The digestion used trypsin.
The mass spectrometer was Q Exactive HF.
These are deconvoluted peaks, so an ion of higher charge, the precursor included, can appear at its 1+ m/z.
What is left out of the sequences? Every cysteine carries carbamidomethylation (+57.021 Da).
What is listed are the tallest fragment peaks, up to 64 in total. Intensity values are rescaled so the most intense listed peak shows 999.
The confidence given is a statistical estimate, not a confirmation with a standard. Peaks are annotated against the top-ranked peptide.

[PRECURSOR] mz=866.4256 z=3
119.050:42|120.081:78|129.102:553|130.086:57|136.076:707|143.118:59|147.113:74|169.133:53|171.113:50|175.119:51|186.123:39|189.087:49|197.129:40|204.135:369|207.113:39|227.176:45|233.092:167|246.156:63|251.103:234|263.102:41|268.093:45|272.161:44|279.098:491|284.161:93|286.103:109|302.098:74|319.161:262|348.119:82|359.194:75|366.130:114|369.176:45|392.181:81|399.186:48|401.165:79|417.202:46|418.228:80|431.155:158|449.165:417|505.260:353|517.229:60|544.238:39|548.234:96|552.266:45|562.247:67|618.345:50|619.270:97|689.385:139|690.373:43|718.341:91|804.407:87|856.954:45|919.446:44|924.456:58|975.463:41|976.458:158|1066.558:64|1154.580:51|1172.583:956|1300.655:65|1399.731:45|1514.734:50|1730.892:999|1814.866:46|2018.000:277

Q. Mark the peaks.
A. immonium F = 120.081, y1-H2O+ = 129.102, y1-NH3+ = 130.086, immonium Y = 136.076, LG-CO internal = 143.118, y1+ = 147.113, PV-CO internal = 169.133, LG internal = 171.113, y2-H2O+ = 186.123, ST internal = 189.087, PV internal = 197.129, y2+ = 204.135, a2+ = 251.103, FD internal = 263.102, TLG internal = 272.161, b2+ = 279.098, DAD internal = 302.098, y3+ = 319.161, b3-H2O+ = 348.119, STLG internal = 359.194, b3+ = 366.130, PVGD internal = 369.176, DADV internal = 401.165, y4+ = 418.228, b4-H2O+ = 449.165, y5+ = 505.260, b5-H2O+ = 562.247, y6+ = 618.345, b6-H2O+ = 619.270, y7+ = 689.385, y8+ = 804.407, y9+ = 919.446, y18++ = 924.456, y10+ = 976.458, y12-H2O+ = 1154.580, y12+ = 1172.583, y13+ = 1300.655, y14+ = 1399.731, y20+ = 2018.000

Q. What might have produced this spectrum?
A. YDSTLGIFDADVKPVGDN(deam)AISVDGK
ID confidence: almost certain, 99%

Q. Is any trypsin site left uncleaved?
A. The peptide contains none.